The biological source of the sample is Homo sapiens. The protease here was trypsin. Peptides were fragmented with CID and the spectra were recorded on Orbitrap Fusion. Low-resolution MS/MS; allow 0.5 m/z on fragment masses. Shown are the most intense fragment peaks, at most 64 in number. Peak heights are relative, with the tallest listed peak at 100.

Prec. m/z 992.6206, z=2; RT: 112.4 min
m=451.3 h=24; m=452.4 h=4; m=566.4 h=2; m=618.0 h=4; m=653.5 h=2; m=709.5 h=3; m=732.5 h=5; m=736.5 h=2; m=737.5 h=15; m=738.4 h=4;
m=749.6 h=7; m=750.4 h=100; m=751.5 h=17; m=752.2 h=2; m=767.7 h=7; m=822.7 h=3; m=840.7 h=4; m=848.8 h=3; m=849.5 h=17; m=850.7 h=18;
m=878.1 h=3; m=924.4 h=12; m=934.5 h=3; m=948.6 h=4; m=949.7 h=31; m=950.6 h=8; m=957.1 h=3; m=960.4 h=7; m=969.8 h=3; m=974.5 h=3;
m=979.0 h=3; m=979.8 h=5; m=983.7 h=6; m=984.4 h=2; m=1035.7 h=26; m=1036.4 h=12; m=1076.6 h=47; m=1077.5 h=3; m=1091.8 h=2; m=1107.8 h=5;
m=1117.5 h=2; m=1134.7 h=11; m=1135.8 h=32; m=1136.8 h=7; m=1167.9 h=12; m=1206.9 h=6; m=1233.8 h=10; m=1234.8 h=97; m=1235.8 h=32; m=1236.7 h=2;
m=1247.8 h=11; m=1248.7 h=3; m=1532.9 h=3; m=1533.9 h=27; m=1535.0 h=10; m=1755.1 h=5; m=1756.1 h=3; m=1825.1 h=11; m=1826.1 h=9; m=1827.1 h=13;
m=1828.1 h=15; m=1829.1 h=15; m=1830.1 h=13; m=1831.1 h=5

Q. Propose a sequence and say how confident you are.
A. (+304.21)-K(+304.21)LVWVPSDK(+304.21)
ID confidence: 0.99

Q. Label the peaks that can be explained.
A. [(451.3, "y1"), (452.4, "y1 isotope"), (566.4, "y2"), (618.0, "b5++"), (653.5, "y3"), (709.5, "a1"), (732.5, "y4-H2O"), (737.5, "b1"), (738.4, "b1 isotope"), (750.4, "y4"), (751.5, "y4 isotope"), (822.7, "a2"), (849.5, "y5"), (850.7, "b2"), (949.7, "b3"), (950.6, "b3 isotope"), (983.7, "p-H2O++"), (1035.7, "y6"), (1107.8, "a4"), (1117.5, "y7-NH3"), (1134.7, "y7"), (1135.8, "b4"), (1136.8, "b4 isotope"), (1206.9, "a5"), (1234.8, "b5"), (1235.8, "b5 isotope"), (1247.8, "y8"), (1248.7, "y8 isotope"), (1533.9, "b8"), (1535.0, "b8 isotope")]

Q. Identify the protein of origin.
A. Myosin-9 (MYH9, P35579), residues 30 to 38.

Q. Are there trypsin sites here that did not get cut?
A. Missed cleavage count: 1; located after K1.